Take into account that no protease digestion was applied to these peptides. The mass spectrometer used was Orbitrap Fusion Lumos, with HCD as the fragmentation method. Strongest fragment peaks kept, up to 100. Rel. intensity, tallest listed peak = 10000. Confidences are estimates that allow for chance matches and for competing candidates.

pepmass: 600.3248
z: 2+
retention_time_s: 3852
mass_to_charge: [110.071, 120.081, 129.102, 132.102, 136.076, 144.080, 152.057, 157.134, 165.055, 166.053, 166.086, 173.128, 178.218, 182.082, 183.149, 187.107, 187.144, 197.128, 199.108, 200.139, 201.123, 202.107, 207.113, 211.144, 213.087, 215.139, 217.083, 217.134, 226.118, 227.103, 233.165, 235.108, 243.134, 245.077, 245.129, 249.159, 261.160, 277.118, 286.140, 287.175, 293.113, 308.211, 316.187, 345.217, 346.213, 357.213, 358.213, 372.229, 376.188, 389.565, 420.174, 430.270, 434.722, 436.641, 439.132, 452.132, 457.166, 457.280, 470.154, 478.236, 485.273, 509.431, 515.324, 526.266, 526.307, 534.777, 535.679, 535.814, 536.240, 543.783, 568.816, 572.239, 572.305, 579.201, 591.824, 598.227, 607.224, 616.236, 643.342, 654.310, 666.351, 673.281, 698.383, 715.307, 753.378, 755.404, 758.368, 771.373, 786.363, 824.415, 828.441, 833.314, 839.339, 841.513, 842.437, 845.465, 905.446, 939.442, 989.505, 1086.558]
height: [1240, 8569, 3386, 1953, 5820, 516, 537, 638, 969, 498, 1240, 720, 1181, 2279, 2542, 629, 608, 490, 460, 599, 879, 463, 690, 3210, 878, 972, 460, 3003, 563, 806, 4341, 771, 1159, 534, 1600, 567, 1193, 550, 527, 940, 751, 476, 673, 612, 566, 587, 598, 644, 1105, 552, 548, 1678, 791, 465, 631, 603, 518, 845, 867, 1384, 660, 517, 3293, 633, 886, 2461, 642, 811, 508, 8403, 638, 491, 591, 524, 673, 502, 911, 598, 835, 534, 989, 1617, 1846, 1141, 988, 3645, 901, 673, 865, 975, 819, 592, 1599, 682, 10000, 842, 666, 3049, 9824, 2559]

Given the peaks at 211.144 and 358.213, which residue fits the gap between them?
Gap: 147.069 | Match: phenylalanine (F) | Residue mass: 147.068

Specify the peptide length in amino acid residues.
The peptide has 11 residues.

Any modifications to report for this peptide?
Modifications to report: none.

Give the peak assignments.
132.102  y1 +L
316.187  y3 +PS
698.383  y6 +PRE
755.404  y7 +G
842.437  y8 +S
989.505  y9 +F
1086.558  y10 +P
543.783  y10^2
211.144  b2 +LP
358.213  b3 +F
534.777  b10^2
201.123  y2-H2O
526.266  b10-NH3^2
183.149  a2
199.108  EP-CO internal
207.113  FS-CO internal
217.134  PF-CO internal
227.103  EP internal
235.108  FS internal
245.129  PF internal
120.081  immonium F

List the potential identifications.
LPFSGPREPSL
Conf.: 0.99
Alternatives: none

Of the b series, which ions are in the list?
b2, b3 and b10.

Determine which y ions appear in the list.
y1, y3, y6, y7, y8, y9 and y10.

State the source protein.
Centrosomal protein of 68 kDa (CEP68, Q76N32), residues 365 to 375.